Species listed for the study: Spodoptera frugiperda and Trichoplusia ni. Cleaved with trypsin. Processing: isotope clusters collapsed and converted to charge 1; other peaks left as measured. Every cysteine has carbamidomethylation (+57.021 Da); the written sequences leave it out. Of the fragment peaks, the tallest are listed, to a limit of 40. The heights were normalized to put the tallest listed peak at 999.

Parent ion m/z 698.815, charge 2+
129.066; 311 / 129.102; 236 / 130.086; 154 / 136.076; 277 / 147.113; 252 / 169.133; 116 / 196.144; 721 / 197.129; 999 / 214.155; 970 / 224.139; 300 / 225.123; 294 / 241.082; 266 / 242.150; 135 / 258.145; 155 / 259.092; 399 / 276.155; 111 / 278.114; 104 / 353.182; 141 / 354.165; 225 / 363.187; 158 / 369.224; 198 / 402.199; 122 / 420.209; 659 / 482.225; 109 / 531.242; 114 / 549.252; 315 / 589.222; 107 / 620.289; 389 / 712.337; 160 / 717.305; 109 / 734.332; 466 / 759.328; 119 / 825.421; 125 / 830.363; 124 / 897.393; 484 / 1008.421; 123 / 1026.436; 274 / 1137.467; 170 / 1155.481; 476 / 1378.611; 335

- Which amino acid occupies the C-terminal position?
  It is lysine (K).

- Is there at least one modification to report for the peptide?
  No, there is none to report.

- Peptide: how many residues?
  A total of 12 residues.

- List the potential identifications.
  QIEEYNAEGSEK (secure)

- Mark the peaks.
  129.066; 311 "?" / 129.102; 236 "y1-H2O" / 130.086; 154 "y1-NH3" / 136.076; 277 "imm Y" / 147.113; 252 "y1" / 169.133; 116 "?" / 196.144; 721 "?" / 197.129; 999 "?" / 214.155; 970 "a2" / 224.139; 300 "b2-H2O" / 225.123; 294 "b2-NH3" / 241.082; 266 "int(EE-H2O)" / 242.150; 135 "b2" / 258.145; 155 "y2-H2O" / 259.092; 399 "int(EE)" / 276.155; 111 "y2" / 278.114; 104 "int(YN)" / 353.182; 141 "b3-H2O" / 354.165; 225 "b3-NH3" / 363.187; 158 "y3" / 369.224; 198 "?" / 402.199; 122 "y4-H2O" / 420.209; 659 "y4" / 482.225; 109 "b4-H2O" / 531.242; 114 "y5-H2O" / 549.252; 315 "y5" / 589.222; 107 "?" / 620.289; 389 "y6" / 712.337; 160 "?" / 717.305; 109 "y7-NH3" / 734.332; 466 "y7" / 759.328; 119 "b6-H2O" / 825.421; 125 "?" / 830.363; 124 "b7-H2O" / 897.393; 484 "y8" / 1008.421; 123 "y9-H2O" / 1026.436; 274 "y9" / 1137.467; 170 "y10-H2O" / 1155.481; 476 "y10" / 1378.611; 335 "?"

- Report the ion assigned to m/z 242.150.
  The signal at m/z 242.150 is annotated b2: the first 2 residues (QI), charge 1+.

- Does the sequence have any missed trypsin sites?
  None were missed.

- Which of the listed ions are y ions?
  y1, y2, y3, y4, y5, y6, y7, y8, y9 and y10.

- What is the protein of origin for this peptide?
  Chromatin-remodeling complex ATPase chain Iswi isoform X1 (LOC118263544, A0A9R0E964, Spodoptera frugiperda), residues 492 to 503 (not unique: other genes encoding it, 2).